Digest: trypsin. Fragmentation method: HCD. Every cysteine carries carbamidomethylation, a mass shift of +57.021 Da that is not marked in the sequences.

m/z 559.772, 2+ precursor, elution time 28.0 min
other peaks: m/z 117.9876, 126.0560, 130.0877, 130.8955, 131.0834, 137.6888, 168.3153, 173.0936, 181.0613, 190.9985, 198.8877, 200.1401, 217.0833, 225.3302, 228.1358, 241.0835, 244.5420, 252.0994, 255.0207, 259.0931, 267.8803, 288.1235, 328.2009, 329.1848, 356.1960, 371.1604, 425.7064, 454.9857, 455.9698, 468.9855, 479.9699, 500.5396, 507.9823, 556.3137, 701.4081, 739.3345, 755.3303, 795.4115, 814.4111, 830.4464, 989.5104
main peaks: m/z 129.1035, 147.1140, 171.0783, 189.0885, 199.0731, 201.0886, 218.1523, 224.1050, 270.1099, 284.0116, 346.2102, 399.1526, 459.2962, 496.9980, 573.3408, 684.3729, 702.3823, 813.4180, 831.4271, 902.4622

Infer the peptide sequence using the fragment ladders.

The precursor m/z of 559.772 at charge 2+ translates to a neutral mass of 1117.529 Da.

We read the y series from the C-terminus, starting from water plus a proton (19.018):
y1 147.1140: +128.0962 = K
y2 218.1523: +71.0383 = A
y3 346.2102: +128.0579 = Q
y4 459.2962: +113.0860 = L/I
y5 573.3408: +114.0446 = N
y6 702.3823: +129.0415 = tentatively E
y7 831.4271: +129.0448 = E
y8 902.4622: +71.0351 = A
How far from the last y ion to MH+? 216.07 = a mass that would fit D + T, or E + S

Take a proton (1.007) as the start and read the b series from the N-terminus:
b2 217.0833: +216.0760 = a mass that would fit D + T, or E + S
b3 288.1235: +71.0402 = A

These singly charged ions give only part of the sequence: [216.0760 Da]AE[129.0415 Da]NLQAK. L is written for L/I.

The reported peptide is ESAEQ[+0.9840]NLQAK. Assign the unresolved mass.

Gap 216.0760 -> ES (216.075)
Gap 129.0415 -> Q[+0.9840] (129.043)
Peptide mass: 1117.525 Da (calculated).

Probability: 99%
Explained peaks: 147.11 y1, 218.15 y2, 346.21 y3, 459.30 y4, 573.34 y5, 702.38 y6, 831.43 y7, 902.46 y8, 217.08 b2, 288.12 b3, 129.10 y1-H2O, 130.09 y1-NH3, 200.14 y2-H2O, 328.20 y3-H2O, 329.18 y3-NH3, 556.31 y5-NH3, 813.42 y7-H2O, 199.07 b2-H2O, 270.11 b3-H2O, 399.15 b4-H2O, 755.33 b7-H2O, 189.09 a2, 173.09 internal-AE-CO, 201.09 internal-AE, 228.14 internal-NL, 241.08 internal-EQ[+0.9840]-H2O, 259.09 internal-EQ[+0.9840], 356.20 internal-NLQ